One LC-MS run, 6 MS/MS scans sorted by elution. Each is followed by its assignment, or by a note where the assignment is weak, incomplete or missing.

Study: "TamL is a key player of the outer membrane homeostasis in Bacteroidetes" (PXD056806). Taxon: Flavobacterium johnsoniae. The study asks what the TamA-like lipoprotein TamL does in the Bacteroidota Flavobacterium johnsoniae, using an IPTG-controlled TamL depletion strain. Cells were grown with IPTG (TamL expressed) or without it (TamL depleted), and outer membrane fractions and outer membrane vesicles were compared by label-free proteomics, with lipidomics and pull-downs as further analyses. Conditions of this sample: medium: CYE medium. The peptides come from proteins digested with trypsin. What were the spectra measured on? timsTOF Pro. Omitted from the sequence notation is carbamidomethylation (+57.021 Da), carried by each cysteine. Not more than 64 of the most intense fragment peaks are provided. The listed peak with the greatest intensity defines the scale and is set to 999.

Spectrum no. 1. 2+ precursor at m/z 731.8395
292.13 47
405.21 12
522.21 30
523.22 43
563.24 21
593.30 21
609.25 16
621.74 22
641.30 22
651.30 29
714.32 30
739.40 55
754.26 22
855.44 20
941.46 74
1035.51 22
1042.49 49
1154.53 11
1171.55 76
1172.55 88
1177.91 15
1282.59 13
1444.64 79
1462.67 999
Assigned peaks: 739.40 -> y6+, 941.46 -> y8+, 1042.49 -> y9+, 1171.55 -> y10+, 292.13 -> b2+, 522.21 -> b4+, 609.25 -> b5+, 1154.53 -> y10-NH3+, 1282.59 -> y11-NH3+, 641.30 -> y11-H2O++, 1462.67 -> prec+, 1172.55 -> y10+ 13C
Assignment: YQETSDYETAKK (90%)
Share of listed intensity explained: 82%
Bonds covered: 5 of 11
Source protein: N-acetylmuramoyl-L-alanine amidase (SAMN05444388_10255, A0A1M6XRN2)
Position in protein: 331-342

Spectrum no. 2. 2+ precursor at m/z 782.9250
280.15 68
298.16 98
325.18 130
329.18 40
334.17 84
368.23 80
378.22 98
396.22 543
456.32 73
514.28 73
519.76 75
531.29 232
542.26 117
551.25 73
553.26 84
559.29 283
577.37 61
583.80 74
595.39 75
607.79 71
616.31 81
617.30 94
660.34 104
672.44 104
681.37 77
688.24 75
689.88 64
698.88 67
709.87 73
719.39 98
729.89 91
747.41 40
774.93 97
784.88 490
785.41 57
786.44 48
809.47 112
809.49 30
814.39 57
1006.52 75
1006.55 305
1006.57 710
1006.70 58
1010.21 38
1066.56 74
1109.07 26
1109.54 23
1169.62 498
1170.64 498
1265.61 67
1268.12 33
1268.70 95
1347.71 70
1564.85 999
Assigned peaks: 456.32 -> y4+, 1006.57 -> y9+, 1268.70 -> y11+, 698.88 -> y12++, 747.41 -> y13++, 396.22 -> b4+, 559.29 -> b5+, 1109.54 -> b10+, 660.34 -> b12++, 709.87 -> b13++, 689.88 -> y12-H2O++, 378.22 -> b4-H2O+, 542.26 -> b5-NH3+, 368.23 -> a4+, 531.29 -> a5+, 1564.85 -> prec+
Assignment: APQVYPTSQHPIVK (99%)
Share of listed intensity explained: 46%
Bonds covered: 8 of 13

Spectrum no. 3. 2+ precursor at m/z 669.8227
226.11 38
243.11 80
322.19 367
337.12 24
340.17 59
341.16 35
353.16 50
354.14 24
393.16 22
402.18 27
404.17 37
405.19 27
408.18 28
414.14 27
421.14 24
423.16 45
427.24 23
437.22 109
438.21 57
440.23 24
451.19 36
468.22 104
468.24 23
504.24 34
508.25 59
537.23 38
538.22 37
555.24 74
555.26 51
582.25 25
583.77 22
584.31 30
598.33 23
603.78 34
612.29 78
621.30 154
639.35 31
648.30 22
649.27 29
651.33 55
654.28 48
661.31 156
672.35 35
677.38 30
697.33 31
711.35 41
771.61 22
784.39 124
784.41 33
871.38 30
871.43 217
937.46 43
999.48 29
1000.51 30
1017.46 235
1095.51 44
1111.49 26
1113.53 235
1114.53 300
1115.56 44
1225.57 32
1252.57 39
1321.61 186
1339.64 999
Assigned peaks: 322.19 -> y2+, 437.22 -> y3+, 508.25 -> y4+, 784.39 -> y6+, 871.43 -> y7+, 999.48 -> y8+, 1113.53 -> y9+, 621.30 -> y10++, 340.17 -> b3+, 468.22 -> b4+, 555.26 -> b5+, 1017.46 -> b9+, 654.28 -> y5-NH3+, 1095.51 -> y9-H2O+, 612.29 -> y10-H2O++, 451.19 -> b4-NH3+, 537.23 -> b5-H2O+, 538.22 -> b5-NH3+, 661.31 -> prec-NH3++, 243.11 -> internal-QN, 1114.53 -> y9+ 13C
Assignment: PQNQSLYADFR (99%)
Share of listed intensity explained: 50%
Bonds covered: 8 of 10

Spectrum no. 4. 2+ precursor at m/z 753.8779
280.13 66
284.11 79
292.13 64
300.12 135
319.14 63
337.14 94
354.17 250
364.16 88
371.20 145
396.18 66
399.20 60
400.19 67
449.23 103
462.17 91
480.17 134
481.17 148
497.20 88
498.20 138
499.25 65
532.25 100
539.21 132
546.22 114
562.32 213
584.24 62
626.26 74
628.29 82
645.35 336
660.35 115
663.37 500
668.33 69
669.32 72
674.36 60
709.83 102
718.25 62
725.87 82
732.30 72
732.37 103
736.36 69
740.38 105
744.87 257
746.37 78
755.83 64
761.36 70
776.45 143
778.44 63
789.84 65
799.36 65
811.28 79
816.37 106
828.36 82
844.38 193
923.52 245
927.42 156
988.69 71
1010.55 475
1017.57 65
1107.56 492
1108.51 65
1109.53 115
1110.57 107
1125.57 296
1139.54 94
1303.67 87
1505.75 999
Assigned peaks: 449.23 -> y4+, 562.32 -> y5+, 663.37 -> y6+, 776.45 -> y7+, 923.52 -> y8+, 1010.55 -> y9+, 1125.57 -> y10+, 497.20 -> b5+, 844.38 -> b8+, 645.35 -> y6-H2O+, 1107.56 -> y10-H2O+, 364.16 -> b4-H2O+, 480.17 -> b5-NH3+, 927.42 -> b9-H2O+, 744.87 -> prec-H2O++
Assignment: GQN(-17.03)VDSFITLNTSK (45%); alternatively GQ(-17.03)NVDSFITLNTSK (25%)

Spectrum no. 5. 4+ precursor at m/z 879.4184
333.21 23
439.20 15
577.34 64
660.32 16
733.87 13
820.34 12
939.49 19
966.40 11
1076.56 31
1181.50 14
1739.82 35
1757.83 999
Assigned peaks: none made
Assignment: unassigned

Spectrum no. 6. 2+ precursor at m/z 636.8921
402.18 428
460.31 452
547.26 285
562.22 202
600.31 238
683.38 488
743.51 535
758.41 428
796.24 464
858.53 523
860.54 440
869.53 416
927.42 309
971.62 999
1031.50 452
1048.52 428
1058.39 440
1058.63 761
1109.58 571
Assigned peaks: 460.31 -> y4+, 743.51 -> y7+, 858.53 -> y8+, 971.62 -> y9+, 1058.63 -> y10+
Assignment: LTSLN(+0.98)GLILLSK (90%)
Share of listed intensity explained: 37%
Bonds covered: 5 of 11
Source protein: AAA ATPase (Fjoh_0999, A5FL82)
Position in protein: 414-425